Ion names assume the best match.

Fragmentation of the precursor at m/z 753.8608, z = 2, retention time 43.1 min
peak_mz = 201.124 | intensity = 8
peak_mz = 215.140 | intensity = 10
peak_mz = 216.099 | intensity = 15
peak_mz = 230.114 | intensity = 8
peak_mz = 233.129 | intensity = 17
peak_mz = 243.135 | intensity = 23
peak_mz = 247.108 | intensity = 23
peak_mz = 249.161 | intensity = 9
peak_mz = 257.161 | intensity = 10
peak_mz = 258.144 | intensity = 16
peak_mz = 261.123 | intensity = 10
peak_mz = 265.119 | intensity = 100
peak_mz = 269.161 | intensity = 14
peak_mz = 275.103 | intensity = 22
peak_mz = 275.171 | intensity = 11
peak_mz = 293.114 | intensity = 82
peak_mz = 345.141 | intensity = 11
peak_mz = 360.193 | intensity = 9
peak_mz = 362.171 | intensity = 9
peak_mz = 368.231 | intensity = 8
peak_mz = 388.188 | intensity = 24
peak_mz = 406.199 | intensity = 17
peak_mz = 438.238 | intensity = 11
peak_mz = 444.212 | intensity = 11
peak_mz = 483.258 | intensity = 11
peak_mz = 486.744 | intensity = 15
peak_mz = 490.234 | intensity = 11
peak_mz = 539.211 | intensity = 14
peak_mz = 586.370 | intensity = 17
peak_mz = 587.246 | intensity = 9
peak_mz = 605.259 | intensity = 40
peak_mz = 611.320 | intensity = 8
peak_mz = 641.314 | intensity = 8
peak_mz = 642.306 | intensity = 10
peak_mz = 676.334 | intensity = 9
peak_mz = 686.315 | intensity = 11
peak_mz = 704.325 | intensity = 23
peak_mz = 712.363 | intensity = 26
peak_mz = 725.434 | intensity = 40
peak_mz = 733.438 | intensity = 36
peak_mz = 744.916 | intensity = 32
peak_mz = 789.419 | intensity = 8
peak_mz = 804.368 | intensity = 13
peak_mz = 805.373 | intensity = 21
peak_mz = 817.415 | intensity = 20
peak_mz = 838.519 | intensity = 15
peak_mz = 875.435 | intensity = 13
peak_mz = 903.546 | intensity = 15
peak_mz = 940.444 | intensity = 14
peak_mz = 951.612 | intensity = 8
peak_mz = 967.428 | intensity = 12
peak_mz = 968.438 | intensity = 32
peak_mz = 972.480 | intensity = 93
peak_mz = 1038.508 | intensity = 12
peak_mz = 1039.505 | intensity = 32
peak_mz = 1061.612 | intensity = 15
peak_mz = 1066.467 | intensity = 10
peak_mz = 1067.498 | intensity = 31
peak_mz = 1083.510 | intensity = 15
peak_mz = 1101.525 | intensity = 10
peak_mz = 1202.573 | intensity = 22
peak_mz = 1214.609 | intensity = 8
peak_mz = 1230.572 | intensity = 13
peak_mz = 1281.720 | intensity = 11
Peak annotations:
mz,ion
269.161,y2 +LH
368.231,y3 +V
483.258,y4 +D
611.320,y5 +Q
712.363,y6 +T
875.435,y7 +Y
972.480,y8 +P
486.744,y8²⁺
1101.525,y9 +E
1214.609,y10 +L
293.114,b2 +EY
406.199,b3 +L
1083.510,y9-H2O
275.103,b2-H2O
388.188,b3-H2O
265.119,a2
345.141,internal TQD
362.171,internal PYT
444.212,internal TQDV
490.234,internal PYTQ
605.259,internal PYTQD
704.325,internal PYTQDV
Best hit: EYLEPYTQDVLH (99%)
Chemical formula: C69H99N15O23
Monoisotopic mass: 1505.7038 Da
Precursor error: +2.1 ppm
Intensity explained: 46%
Bonds covered: 9 of 11
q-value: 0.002
Protein: Arylphorin-like (LOC113516215, A0ABM3N0F0)
Protein positions: 444-455
Species: Galleria mellonella
Neutral mass: 1505.707 Da
Termini: one end was not made by the enzyme
Stretches of unproven order: E1-Y2, L11-H12

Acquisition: The sample was obtained from Galleria mellonella. Conditions of this sample: material: saliva; time: larva; medium: beeswax. The protease used was trypsin. Acquisition was done on Q Exactive HF.